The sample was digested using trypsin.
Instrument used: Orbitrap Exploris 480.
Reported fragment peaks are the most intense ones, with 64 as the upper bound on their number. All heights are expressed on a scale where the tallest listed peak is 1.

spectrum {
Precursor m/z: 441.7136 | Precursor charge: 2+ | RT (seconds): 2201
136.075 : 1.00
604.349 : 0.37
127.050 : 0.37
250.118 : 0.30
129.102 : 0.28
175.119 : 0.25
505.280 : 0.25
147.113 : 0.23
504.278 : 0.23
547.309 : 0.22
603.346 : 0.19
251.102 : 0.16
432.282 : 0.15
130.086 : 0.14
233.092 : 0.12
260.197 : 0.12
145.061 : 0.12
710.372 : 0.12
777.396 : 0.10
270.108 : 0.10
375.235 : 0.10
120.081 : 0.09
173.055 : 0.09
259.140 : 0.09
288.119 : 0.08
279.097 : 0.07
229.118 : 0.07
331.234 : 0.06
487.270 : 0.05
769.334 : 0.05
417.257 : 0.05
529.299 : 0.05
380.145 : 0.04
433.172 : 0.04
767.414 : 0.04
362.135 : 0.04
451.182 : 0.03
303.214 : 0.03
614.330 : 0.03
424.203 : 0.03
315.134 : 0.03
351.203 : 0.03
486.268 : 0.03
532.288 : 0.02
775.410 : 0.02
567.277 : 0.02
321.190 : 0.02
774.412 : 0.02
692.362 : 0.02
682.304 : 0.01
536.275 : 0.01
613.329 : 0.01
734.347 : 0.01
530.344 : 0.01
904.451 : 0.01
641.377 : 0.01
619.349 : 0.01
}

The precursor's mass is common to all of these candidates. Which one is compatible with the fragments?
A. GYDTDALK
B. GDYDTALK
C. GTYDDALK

B = GDYDTALK.

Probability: 0.99
Fragment matches:
y1-H2O+	129.102
y1-NH3+	130.086
imm Y	136.075
a2+	145.061
y1+	147.113
b2+	173.055
y2+	260.197
internal DTA-H2O	270.108
internal DTA	288.119
y3+	331.234
internal YDT-H2O	362.135
internal YDT	380.145
y4+	432.282
internal YDTA	451.182
y5-H2O+	529.299
y5+	547.309
y6-H2O+	692.362
y6+	710.372